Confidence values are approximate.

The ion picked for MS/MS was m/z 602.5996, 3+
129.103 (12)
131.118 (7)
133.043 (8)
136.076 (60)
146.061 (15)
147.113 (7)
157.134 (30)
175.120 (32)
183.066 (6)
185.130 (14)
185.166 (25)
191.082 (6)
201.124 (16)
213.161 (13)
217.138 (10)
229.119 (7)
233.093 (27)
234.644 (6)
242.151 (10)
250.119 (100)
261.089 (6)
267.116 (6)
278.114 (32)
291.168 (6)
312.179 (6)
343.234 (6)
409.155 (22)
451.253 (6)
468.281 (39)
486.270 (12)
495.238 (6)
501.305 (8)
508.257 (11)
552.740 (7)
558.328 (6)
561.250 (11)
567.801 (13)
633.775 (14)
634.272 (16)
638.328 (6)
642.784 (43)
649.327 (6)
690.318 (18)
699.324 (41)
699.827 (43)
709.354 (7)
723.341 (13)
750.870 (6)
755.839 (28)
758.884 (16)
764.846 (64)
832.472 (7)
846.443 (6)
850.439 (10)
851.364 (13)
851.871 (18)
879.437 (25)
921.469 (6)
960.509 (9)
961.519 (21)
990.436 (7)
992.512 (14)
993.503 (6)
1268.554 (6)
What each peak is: immonium C(cam) 133.043, immonium Y 136.076, y1 175.120, y3++ 234.644, a2 250.119, b2-NH3 261.089, b2 278.114, b3 409.155, y3-NH3 451.253, y3 468.281, y8-NH3++ 552.740, y8++ 561.250, y9-H2O++ 633.775, y9-NH3++ 634.272, y9++ 642.784, y10-H2O++ 690.318, y10++ 699.324, y10++ M+1 699.827, y11-H2O++ 755.839, y11++ 764.846
Likeliest peptide: NYMIYNYC[+57.0215]TDHRR
Estimated confidence: confident
Monoisotopic mass: 1804.7774 Da
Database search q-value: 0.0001
Neutral mass: 1804.777 Da
Stretches of unproven order: N1-Y2, N6-D10, H11-R12

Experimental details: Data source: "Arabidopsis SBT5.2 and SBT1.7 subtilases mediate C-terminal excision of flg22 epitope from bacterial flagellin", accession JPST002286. Experimental condition: organism: Arabidopsis thaliana; strain: Columbia; material: submerged culture medium; genotype: wild type; medium: B5 liquid medium with 1% sucrose; extract: Lys-C/trypsin digest. The enzyme used for digestion was trypsin. The instrument in this experiment was Q Exactive; ions were fragmented by HCD.